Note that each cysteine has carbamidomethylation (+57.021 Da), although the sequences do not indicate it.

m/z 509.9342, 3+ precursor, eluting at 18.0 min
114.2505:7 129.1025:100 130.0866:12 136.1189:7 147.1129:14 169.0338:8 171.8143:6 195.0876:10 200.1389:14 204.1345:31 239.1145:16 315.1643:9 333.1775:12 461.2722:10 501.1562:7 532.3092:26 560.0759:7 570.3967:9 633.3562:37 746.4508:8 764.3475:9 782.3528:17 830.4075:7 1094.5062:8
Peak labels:
mz,ion
129.1025,y1-H2O
130.0866,y1-NH3
147.1129,y1
200.1389,int. AK
204.1345,y2
239.1145,b2
315.1643,y3-H2O
333.1775,y3
461.2722,y4
532.3092,y5
633.3562,y6
764.3475,b7-H2O
782.3528,b7
Interpretation: THRNEGSLTAKEGK [0.99]
Modified residues: none
Chemical formula: C62H106N22O23
Explained intensity: 79%
From protein: Pentacotripeptide-repeat region of PRORP domain-containing protein (LtaPh_2904451, A0A640KL19)
Position in protein: 551-564
Observed mass: 1526.781 Da
Residues the ladder does not order: T1-H2, R3-S7

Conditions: Species in the dataset: Leishmania tarentolae and Trypanosoma cruzi cruzi. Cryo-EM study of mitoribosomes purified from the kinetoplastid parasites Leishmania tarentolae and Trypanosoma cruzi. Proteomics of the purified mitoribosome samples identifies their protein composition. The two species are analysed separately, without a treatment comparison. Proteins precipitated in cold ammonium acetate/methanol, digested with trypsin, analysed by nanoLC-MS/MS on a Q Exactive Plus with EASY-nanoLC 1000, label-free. Peptides were produced with trypsin as the protease. Fragmentation by HCD.